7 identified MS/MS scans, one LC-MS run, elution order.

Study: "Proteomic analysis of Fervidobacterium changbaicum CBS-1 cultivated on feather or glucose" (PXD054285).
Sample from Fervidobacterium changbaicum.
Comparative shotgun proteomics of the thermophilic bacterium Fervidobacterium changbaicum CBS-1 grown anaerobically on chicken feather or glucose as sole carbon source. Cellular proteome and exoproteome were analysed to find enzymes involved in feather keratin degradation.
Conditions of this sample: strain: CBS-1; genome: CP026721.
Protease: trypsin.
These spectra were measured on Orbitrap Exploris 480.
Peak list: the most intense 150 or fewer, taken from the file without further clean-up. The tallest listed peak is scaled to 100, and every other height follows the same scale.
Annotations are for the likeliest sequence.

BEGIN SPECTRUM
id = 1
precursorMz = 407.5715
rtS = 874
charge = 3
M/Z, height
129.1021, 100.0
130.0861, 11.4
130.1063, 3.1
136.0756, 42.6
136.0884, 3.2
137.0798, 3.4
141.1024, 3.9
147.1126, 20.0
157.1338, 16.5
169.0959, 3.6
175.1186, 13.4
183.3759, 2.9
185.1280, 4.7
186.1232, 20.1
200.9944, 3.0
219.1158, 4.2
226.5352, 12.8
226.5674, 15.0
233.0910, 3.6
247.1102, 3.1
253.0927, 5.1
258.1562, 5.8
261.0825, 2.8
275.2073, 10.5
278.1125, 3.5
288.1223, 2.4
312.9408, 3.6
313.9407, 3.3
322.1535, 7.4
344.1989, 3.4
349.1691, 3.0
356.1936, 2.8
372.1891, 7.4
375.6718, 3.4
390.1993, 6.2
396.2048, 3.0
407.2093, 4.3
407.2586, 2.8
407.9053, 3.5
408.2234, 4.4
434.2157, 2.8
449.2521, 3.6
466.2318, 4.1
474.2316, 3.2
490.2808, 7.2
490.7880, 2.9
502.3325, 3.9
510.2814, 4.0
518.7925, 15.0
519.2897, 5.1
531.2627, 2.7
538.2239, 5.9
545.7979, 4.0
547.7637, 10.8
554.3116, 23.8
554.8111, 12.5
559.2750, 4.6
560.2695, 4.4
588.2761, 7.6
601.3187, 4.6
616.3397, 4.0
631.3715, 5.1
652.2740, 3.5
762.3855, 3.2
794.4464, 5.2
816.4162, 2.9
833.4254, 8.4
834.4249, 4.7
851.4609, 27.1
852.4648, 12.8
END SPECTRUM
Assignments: 147.1126: y1 +K; 275.2073: y2 +K; 502.3325: y4 +NI; 631.3715: y5 +E; 794.4464: y6 +Y; 851.4609: y7 +G; 490.2808: y8++ +K; 518.7925: y9++ +G; 554.3116: y10++ +A; 185.1280: b2 +LA; 129.1021: y1-H2O; 130.0861: y1-NH3; 510.2814: y9-NH3++; 545.7979: y10-NH3++; 157.1338: a2; 136.0756: immonium Y; 130.1063: y1-H2O iso1; 137.0798: immonium Y iso1; 519.2897: y9++ iso1; 554.8111: y10++ iso1; 852.4648: y7 iso1
Best hit: LAGKGYENIKK
ID confidence: 99%
Alternatives: n/a
PTMs: none
Chemical formula: C55H93N15O16
Monoisotopic mass: 1219.6925 Da
Precursor mass error: +0.2 ppm
Taxon: Fervidobacterium changbaicum
Residues whose order the peaks leave open: N8-I9

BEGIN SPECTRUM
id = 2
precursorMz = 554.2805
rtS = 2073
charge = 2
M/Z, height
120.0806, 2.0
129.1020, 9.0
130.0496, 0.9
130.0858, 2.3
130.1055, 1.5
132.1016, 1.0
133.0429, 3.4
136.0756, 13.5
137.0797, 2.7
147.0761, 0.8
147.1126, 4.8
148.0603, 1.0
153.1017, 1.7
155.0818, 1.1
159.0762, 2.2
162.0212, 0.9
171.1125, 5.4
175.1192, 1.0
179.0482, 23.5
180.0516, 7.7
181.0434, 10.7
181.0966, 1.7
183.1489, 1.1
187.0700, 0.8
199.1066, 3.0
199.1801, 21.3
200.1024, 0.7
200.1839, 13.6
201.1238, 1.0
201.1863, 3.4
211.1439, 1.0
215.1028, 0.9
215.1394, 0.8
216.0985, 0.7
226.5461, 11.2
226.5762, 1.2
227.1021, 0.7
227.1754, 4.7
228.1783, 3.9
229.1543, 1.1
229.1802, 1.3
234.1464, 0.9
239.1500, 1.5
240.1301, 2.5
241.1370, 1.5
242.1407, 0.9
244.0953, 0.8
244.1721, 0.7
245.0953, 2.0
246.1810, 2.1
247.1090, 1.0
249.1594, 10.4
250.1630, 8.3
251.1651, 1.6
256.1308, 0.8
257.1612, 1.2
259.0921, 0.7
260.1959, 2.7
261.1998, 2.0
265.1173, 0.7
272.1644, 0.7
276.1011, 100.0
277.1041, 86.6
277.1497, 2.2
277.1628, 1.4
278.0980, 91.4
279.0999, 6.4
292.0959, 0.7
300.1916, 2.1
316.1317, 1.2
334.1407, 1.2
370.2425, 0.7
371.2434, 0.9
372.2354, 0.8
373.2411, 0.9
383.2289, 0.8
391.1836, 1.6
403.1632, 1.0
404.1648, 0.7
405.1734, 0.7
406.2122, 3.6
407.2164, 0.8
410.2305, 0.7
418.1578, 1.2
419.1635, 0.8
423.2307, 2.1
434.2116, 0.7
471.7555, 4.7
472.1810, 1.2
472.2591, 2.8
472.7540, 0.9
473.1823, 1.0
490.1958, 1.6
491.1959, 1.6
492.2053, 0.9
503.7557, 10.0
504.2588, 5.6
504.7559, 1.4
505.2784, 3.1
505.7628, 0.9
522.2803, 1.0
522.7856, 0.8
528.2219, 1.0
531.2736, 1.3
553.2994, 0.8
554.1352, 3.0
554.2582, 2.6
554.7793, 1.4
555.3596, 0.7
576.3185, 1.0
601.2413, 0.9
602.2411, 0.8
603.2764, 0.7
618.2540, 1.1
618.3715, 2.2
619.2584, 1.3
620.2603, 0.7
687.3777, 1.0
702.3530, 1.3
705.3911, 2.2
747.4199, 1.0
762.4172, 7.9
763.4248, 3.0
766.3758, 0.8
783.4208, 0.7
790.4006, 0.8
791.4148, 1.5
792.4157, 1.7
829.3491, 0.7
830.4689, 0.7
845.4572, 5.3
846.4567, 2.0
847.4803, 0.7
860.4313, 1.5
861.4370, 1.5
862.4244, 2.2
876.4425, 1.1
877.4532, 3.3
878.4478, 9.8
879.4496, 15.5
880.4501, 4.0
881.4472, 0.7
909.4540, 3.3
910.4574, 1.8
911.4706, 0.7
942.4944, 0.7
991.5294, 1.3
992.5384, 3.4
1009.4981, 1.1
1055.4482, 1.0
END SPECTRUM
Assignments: 147.1126: y1 +K; 246.1810: y2 +V; 406.2122: y3 +C[Carbamidomethyl]; 505.2784: y4 +V; 618.3715: y5 +L; 705.3911: y6 +S; 762.4172: y7 +G; 909.4540: y8 +M[Oxidation]; 503.7557: y9++ +P; 199.1066: b2 +TP; 403.1632: b4 +M[Oxidation]G; 490.1958: b5 +S; 603.2764: b6 +L; 702.3530: b7 +V; 129.1020: y1-H2O; 130.0858: y1-NH3; 229.1543: y2-NH3; 687.3777: y6-H2O; 845.4572: y8-CH4SO; 471.7555: y9-CH4SO++; 181.0966: b2-H2O; 472.1810: b5-H2O; 171.1125: a2; 522.2803: prec-CH4SO++; 133.0429: immonium C(cam); 130.1055: y1-H2O iso1; 407.2164: y3 iso1; 472.2591: y9-CH4SO++ iso1; 504.2588: y9++ iso1; 504.7559: y9++ iso2; 522.7856: prec-CH4SO++ iso1; 763.4248: y7 iso1; 846.4567: y8-CH4SO iso1; 910.4574: y8 iso1
Best hit: TPM[Oxidation]GSLVC[Carbamidomethyl]VK
ID confidence: 90%
Alternatives: n/a
PTMs: oxidation on M3 and carbamidomethylation on C8
Chemical formula: C46H82N12O15S2
Monoisotopic mass: 1106.5464 Da
Precursor mass error: +0.0 ppm
Taxon: Fervidobacterium changbaicum
Residues whose order the peaks leave open: none

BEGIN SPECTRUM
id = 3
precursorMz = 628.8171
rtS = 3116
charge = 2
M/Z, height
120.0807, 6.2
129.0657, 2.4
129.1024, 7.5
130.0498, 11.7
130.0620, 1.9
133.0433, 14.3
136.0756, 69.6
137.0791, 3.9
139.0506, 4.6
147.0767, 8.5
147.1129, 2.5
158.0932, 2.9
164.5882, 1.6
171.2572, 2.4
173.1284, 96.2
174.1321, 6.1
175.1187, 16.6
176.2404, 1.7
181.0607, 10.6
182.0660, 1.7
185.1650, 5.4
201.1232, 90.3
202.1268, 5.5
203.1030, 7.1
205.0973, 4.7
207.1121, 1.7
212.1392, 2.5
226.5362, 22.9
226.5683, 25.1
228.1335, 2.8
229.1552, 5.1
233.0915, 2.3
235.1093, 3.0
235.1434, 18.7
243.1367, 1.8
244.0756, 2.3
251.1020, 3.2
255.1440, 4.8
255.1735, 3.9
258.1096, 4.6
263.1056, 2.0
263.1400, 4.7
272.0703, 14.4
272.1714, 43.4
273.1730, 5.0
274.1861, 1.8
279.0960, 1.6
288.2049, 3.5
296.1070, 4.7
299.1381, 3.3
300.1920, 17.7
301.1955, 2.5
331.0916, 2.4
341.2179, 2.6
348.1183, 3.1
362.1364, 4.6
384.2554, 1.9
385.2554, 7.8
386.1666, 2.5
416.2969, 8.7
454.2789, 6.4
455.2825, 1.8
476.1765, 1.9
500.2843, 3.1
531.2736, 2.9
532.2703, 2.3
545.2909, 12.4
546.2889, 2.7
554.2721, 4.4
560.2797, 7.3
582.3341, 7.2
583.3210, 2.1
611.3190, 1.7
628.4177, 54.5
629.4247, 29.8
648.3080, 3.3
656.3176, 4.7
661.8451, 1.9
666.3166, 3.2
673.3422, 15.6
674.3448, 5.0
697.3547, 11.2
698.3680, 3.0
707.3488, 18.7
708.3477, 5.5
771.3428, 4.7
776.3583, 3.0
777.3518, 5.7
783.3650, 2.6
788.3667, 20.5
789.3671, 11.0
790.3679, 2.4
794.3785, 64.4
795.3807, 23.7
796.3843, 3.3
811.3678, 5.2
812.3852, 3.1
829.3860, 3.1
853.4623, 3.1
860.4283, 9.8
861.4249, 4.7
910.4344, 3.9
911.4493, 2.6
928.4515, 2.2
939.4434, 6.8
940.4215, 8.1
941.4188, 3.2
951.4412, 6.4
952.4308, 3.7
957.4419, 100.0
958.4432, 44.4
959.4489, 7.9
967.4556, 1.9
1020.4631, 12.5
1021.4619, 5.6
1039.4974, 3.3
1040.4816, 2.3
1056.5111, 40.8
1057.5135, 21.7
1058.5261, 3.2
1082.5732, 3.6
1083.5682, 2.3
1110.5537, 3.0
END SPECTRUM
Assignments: 147.0767: y1 +Q; 560.2797: y4 +RQE; 707.3488: y5 +F; 794.3785: y6 +S; 957.4419: y7 +Y; 1056.5111: y8 +V; 201.1232: b2 +SL; 300.1920: b3 +V; 697.3547: b6 +YSF; 853.4623: b7 +R; 1110.5537: b9 +QE; 129.0657: y1-H2O; 130.0498: y1-NH3; 258.1096: y2-H2O; 386.1666: y3-H2O; 777.3518: y6-NH3; 940.4215: y7-NH3; 173.1284: a2; 207.1121: int(SF-CO); 233.0915: int(YS-H2O); 235.1093: int(SF); 235.1434: int(VY-CO); 251.1020: int(YS); 263.1400: int(VY); 554.2721: int(YSFR); 120.0807: immonium F; 136.0756: immonium Y; 137.0791: immonium Y iso1; 174.1321: a2 iso1; 202.1268: b2 iso1; 301.1955: b3 iso1; 708.3477: y5 iso1; 795.3807: y6 iso1; 796.3843: y6 iso2; 941.4188: y7-NH3 iso1; 958.4432: y7 iso1; 959.4489: y7 iso2; 1057.5135: y8 iso1; 1058.5261: y8 iso2
Best hit: SLVYSFRQEQ
ID confidence: 99%
Alternatives: n/a
PTMs: none
Chemical formula: C56H85N15O18
Monoisotopic mass: 1255.6197 Da
Precursor mass error: -0.0 ppm
Taxon: Fervidobacterium changbaicum
Residues whose order the peaks leave open: S1-L2, Q8-E9

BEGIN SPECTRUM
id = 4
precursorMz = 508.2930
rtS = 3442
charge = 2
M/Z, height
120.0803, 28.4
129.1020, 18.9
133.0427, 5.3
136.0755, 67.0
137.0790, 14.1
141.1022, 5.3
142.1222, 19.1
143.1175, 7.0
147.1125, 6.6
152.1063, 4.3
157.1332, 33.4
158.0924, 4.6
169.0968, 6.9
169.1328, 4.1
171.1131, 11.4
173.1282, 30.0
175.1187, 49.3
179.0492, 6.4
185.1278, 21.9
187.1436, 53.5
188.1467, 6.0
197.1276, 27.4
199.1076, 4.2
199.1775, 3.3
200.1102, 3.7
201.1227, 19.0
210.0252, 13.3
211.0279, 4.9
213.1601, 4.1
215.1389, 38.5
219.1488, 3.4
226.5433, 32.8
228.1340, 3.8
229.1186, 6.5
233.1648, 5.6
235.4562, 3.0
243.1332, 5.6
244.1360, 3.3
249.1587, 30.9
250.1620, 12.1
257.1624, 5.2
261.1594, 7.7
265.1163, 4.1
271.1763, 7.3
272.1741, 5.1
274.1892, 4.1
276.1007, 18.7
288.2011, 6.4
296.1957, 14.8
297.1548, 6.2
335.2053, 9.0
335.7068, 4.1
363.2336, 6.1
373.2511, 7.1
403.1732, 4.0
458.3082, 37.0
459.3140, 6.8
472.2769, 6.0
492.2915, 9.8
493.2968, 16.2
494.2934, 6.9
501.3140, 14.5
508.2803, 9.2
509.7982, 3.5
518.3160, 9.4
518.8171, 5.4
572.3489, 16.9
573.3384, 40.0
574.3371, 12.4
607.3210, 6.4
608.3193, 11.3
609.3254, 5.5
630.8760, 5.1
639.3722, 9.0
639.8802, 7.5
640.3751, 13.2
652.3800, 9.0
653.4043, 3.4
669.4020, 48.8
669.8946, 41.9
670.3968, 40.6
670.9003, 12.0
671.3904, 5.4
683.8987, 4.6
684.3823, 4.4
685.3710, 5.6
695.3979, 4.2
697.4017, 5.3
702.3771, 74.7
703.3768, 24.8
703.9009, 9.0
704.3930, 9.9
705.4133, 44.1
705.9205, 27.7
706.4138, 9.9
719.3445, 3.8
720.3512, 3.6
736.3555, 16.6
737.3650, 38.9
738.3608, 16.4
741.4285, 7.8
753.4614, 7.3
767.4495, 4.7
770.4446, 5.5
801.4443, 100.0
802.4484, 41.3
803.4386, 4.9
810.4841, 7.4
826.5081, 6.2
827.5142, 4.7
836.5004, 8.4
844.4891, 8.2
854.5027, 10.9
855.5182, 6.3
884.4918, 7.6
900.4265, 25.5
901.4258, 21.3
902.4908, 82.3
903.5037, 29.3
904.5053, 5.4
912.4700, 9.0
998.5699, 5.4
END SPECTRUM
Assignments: 175.1187: y1 +R; 288.2011: y2 +L; 458.3082: y4 +GI; 573.3384: y5 +D; 702.3771: y6 +E; 801.4443: y7 +V; 902.4908: y8 +T; 215.1389: b2 +IT; 158.0924: y1-NH3; 271.1763: y2-NH3; 197.1276: b2-H2O; 296.1957: b3-H2O; 187.1436: a2; 188.1467: a2 iso1; 459.3140: y4 iso1; 574.3371: y5 iso1; 703.3768: y6 iso1; 802.4484: y7 iso1
Best hit: ITVEDGILR
ID confidence: 99%
Alternatives: n/a
PTMs: none
Chemical formula: C44H78N12O15
Monoisotopic mass: 1014.5710 Da
Precursor mass error: +0.5 ppm
Taxon: Fervidobacterium changbaicum
Residues whose order the peaks leave open: G6-I7
Looks chimeric with: IAALRDITPAQVVR [z=3] - 185.1278: b2; 274.1892: y2; 501.3140: y4; 572.3489: y5; 640.3751: b6; 669.4020: y6; 753.4614: b7; 854.5027: b8

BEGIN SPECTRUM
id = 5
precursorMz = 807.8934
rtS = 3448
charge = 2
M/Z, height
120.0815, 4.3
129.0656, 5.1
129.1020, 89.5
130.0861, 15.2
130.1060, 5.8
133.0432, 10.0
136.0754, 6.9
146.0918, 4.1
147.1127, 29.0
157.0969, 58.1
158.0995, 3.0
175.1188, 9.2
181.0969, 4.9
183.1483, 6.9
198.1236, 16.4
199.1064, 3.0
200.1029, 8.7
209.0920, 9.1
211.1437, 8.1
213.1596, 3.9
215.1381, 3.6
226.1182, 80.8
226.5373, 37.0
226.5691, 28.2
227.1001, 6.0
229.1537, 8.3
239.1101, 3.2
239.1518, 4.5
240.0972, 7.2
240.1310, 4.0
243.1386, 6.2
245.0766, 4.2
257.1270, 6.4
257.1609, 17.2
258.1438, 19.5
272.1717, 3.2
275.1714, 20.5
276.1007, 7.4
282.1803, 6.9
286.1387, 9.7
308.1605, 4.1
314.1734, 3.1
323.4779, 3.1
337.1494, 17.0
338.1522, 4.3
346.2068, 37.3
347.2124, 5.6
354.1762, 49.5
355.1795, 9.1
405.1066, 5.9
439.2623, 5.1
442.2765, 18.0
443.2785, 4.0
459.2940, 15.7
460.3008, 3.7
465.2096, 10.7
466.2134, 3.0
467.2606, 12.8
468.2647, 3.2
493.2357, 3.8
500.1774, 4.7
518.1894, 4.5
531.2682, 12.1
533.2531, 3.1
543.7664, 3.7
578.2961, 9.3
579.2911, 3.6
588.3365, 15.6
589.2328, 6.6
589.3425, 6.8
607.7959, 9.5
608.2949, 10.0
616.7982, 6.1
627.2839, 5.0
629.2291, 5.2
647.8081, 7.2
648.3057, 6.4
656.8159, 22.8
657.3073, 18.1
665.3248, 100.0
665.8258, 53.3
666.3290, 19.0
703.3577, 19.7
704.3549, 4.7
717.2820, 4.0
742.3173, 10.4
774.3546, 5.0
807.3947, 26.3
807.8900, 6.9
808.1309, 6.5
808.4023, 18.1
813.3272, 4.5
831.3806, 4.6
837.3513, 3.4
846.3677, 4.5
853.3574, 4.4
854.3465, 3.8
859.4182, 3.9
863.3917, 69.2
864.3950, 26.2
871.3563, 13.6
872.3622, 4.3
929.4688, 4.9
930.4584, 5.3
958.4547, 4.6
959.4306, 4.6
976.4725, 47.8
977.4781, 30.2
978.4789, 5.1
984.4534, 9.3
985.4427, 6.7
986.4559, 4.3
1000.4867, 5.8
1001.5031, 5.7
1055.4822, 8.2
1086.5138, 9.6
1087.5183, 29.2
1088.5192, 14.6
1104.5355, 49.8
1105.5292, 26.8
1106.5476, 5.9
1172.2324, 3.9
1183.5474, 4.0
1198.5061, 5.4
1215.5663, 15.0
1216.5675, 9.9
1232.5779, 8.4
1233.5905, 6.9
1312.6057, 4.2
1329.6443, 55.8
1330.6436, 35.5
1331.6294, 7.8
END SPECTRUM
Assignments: 147.1127: y1 +K; 275.1714: y2 +Q; 346.2068: y3 +A; 459.2940: y4 +L; 588.3365: y5 +E; 703.3577: y6 +D; 863.3917: y7 +C[Carbamidomethyl]; 976.4725: y8 +L; 1104.5355: y9 +Q; 1232.5779: y10 +Q; 616.7982: y10++; 1329.6443: y11 +P; 665.3248: y11++; 157.0969: b2 +GV; 286.1387: b3 +E; 130.0861: y1-NH3; 257.1609: y2-H2O; 846.3677: y7-NH3; 958.4547: y8-H2O; 1086.5138: y9-H2O; 1087.5183: y9-NH3; 543.7664: y9-H2O++; 1215.5663: y10-NH3; 607.7959: y10-H2O++; 1312.6057: y11-NH3; 656.8159: y11-NH3++; 493.2357: b5-H2O; 129.1020: a2; 258.1438: a3; 807.8900: prec++; 198.1236: int(PQ-CO); 199.1064: int(EP-CO); 200.1029: int(AQ); 209.0920: int(EP-H2O); 226.1182: int(PQ); 227.1001: int(EP); 245.0766: int(DE); 354.1762: int(PQQ); 405.1066: int(C[Carbamidomethyl]DE); 467.2606: int(PQQL); 518.1894: int(LC[Carbamidomethyl]DE); 742.3173: int(PQQLC[Carbamidomethyl]D); 133.0432: immonium C(cam); 130.1060: a2 iso1; 158.0995: b2 iso1; 347.2124: y3 iso1; 355.1795: int(PQQ) iso1; 460.3008: y4 iso1; 468.2647: int(PQQL) iso1; 589.3425: y5 iso1; 608.2949: y10-H2O++ iso1; 665.8258: y11++ iso1; 666.3290: y11++ iso2; 704.3549: y6 iso1; 864.3950: y7 iso1; 977.4781: y8 iso1; 978.4789: y8 iso2; 1088.5192: y9-NH3 iso1; 1105.5292: y9 iso1; 1216.5675: y10-NH3 iso1; 1233.5905: y10 iso1; 1330.6436: y11 iso1
Best hit: GVEPQQLC[Carbamidomethyl]DELAQK
ID confidence: 99%
Alternatives: n/a
PTMs: carbamidomethylation on C8
Chemical formula: C67H111N19O25S
Monoisotopic mass: 1613.7719 Da
Precursor mass error: +0.2 ppm
Taxon: Fervidobacterium changbaicum
Residues whose order the peaks leave open: G1-V2

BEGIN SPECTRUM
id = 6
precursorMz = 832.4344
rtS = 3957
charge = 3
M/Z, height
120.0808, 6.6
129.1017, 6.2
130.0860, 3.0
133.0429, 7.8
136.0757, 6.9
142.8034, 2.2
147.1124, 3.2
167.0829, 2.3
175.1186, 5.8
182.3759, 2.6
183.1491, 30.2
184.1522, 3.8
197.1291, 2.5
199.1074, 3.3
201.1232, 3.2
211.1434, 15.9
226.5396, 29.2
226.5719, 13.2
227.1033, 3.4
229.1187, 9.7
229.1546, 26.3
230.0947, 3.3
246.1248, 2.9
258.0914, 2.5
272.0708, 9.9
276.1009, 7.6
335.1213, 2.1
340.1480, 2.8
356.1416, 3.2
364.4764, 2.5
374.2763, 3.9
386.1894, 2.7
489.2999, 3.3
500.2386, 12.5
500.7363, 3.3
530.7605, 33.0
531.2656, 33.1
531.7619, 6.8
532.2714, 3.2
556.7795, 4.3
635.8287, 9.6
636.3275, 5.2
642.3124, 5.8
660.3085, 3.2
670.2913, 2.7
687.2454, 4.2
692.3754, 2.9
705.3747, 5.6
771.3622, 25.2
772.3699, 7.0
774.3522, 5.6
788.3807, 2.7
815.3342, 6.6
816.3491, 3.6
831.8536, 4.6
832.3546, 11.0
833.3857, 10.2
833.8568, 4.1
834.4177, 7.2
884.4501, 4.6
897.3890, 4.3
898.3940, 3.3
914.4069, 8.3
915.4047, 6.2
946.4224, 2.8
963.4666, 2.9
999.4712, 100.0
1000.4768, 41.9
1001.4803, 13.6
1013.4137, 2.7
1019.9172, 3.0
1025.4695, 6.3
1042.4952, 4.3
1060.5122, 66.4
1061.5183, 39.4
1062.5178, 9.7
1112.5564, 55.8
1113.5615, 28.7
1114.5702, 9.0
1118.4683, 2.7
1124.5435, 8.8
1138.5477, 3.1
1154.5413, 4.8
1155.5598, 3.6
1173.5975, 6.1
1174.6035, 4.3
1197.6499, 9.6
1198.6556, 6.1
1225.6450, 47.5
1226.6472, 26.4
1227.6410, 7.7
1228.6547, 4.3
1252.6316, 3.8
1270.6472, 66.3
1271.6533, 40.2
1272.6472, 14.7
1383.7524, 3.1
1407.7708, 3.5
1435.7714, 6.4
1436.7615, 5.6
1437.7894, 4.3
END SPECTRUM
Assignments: 147.1124: y1 +K; 374.2763: y3 +KV; 489.2999: y4 +D; 705.3747: y6 +SE; 834.4177: y7 +E; 963.4666: y8 +E; 1060.5122: y9 +P; 530.7605: y9++; 1173.5975: y10 +L; 1270.6472: y11 +P; 635.8287: y11++; 1383.7524: y12 +L; 692.3754: y12++; 642.3124: b5; 771.3622: b6 +E; 386.1894: b6++; 884.4501: b7 +I; 999.4712: b8 +D; 500.2386: b8++; 1112.5564: b9 +I; 556.7795: b9++; 1225.6450: b10 +L; 1435.7714: b12 +PL; 129.1017: y1-H2O; 130.0860: y1-NH3; 229.1546: y2-NH3; 946.4224: y8-NH3; 1042.4952: y9-H2O; 1252.6316: y11-H2O; 120.0808: b2-NH3++; 1197.6499: a10; 183.1491: int(LP-CO); 199.1074: int(PE-CO); 201.1232: int(ID-CO); 211.1434: int(LP); 227.1033: int(PE); 229.1187: int(ID); 356.1416: int(PEE); 687.2454: int(PEESED); 184.1522: int(LP-CO) iso1; 500.7363: b8++ iso1; 531.2656: y9++ iso1; 636.3275: y11++ iso1; 772.3699: b6 iso1; 1000.4768: b8 iso1; 1001.4803: b8 iso2; 1061.5183: y9 iso1; 1062.5178: y9 iso2; 1113.5615: b9 iso1; 1114.5702: b9 iso2; 1174.6035: y10 iso1; 1198.6556: a10 iso1; 1226.6472: b10 iso1; 1227.6410: b10 iso2; 1228.6547: b10 iso3; 1271.6533: y11 iso1; 1272.6472: y11 iso2
Best hit: RVQEEEIDILPLPEESEDKVK
ID confidence: 99%
Alternatives: n/a
PTMs: none
Chemical formula: C108H179N27O40
Monoisotopic mass: 2494.2803 Da
Precursor mass error: +0.4 ppm
Taxon: Fervidobacterium changbaicum
Residues whose order the peaks leave open: R1-E5, S16-E17, K19-V20

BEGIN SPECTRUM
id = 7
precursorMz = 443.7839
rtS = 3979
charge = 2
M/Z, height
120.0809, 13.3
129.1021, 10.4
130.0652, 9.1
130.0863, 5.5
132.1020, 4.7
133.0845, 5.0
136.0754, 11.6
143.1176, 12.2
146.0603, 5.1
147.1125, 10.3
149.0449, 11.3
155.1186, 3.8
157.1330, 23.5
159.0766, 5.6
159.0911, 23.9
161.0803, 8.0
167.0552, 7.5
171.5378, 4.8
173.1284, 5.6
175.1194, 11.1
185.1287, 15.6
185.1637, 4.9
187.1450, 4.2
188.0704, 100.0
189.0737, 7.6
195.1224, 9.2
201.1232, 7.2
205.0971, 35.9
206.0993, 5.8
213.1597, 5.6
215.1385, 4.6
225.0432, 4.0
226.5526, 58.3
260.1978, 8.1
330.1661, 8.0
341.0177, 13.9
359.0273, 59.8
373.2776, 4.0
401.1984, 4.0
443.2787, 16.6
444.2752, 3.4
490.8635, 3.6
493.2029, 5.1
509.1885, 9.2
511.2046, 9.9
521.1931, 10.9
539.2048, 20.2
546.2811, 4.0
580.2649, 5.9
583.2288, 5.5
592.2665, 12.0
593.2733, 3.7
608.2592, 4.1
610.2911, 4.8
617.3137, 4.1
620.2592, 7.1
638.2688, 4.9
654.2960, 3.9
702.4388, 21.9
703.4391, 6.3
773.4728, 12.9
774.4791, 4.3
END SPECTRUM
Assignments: 147.1125: y1 +K; 260.1978: y2 +L; 373.2776: y3 +L; 702.4388: y6 +SLE; 773.4728: y7 +A; 185.1287: b2 +LA; 129.1021: y1-H2O; 130.0863: y1-NH3; 157.1330: a2; 703.4391: y6 iso1; 774.4791: y7 iso1
Best hit: LASLELLK
ID confidence: 90%
Alternatives: n/a
PTMs: none
Chemical formula: C41H75N9O12
Monoisotopic mass: 885.5535 Da
Precursor mass error: -0.3 ppm
Taxon: Fervidobacterium changbaicum
Residues whose order the peaks leave open: S3-E5